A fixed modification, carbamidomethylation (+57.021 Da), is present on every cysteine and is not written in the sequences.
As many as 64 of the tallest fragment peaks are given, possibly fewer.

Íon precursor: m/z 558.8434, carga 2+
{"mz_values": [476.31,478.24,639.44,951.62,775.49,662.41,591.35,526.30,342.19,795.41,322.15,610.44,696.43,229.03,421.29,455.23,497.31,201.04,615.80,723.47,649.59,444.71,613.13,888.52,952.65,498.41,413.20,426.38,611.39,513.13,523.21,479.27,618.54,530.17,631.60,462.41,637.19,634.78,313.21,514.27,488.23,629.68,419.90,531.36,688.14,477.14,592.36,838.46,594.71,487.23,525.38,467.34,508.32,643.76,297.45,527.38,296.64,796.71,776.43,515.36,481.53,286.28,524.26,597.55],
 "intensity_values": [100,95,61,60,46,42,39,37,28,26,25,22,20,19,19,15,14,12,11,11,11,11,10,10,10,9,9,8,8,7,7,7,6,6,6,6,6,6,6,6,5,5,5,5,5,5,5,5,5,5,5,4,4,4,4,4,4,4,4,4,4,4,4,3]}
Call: DLILALGVRF (confidence 99%)
Mods: none | Chemical formula: C53H89N13O13 | Cleavages seen: 8 of 9 | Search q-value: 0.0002 | Source protein: Acetolactate synthase, mitochondrial (ilv1, P36620) | Position in protein: 364-373 | Protein's organism: Schizosaccharomyces pombe | Residues the ladder does not order: D1-L2
Matched peaks: 201.04: a(2); 229.03: b(2); 322.15: y(2); 342.19: b(3); 421.29: y(3); 444.71: y(8)^2; 455.23: b(4); 476.31: b(9)^2; 478.24: y(4); 479.27: y(4) iso1; 508.32: b(5)-18; 526.30: b(5); 527.38: b(5) iso1; 591.35: y(5); 592.36: y(5) iso1; 639.44: b(6); 662.41: y(6); 696.43: b(7); 775.49: y(7); 776.43: y(7) iso1; 795.41: b(8); 888.52: y(8); 951.62: b(9); 952.65: b(9) iso1

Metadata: The sample under study is from Schizosaccharomyces pombe OY26. Sample conditions: strain: oy26; material: whole cell lysate; extract: in-gel digest with AspN. Enzyme: Asp-N. Acquisition details: instrument LTQ Orbitrap Elite, fragmentation CID. Fragments were measured at unit resolution, so match them within 0.5 m/z.